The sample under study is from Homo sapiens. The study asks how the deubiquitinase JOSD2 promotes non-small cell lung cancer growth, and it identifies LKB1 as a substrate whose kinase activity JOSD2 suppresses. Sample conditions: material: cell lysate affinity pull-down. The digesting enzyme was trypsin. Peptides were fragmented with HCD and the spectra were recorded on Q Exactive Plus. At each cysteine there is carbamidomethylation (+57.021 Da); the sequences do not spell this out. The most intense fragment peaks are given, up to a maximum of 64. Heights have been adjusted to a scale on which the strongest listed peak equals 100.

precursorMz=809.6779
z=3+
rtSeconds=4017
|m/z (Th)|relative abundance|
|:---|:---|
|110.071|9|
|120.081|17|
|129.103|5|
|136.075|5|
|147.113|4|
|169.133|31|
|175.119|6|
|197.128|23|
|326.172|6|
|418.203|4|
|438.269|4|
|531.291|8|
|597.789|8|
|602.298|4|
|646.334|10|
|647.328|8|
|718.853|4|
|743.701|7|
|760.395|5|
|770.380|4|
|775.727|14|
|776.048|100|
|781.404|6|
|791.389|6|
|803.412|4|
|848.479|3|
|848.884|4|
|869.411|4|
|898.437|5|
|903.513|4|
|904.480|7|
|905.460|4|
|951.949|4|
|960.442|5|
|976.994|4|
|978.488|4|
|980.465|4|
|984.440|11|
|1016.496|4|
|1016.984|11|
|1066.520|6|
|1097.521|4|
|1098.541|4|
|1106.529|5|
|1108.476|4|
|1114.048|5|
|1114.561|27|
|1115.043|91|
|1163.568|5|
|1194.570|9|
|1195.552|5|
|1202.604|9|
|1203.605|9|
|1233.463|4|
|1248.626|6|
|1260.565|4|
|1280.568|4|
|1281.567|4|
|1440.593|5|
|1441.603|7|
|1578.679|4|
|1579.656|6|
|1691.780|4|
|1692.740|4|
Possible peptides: {"EGNEMEGEELDPLDAYMEEVK": 0.90}
Modifications: none | Chemical formula: C101H155N23O42S2 | Intensity explained: 9% | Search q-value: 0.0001 | Source protein: Probable ATP-dependent RNA helicase DDX46 (DDX46, Q7L014) | Location: 216-236 | Organism: Homo sapiens | Observed mass: 2426.012 Da | Order not shown by the fragments: E1-D11, A15-V20
Peaks accounted for:
- 129.103: y1-H2O
- 136.075: Imm-Y
- 147.113: y1
- 597.789: y10++
- 869.411: y7
- 984.440: y8
- 1097.521: y9
- 1194.570: y10
- 1233.463: b11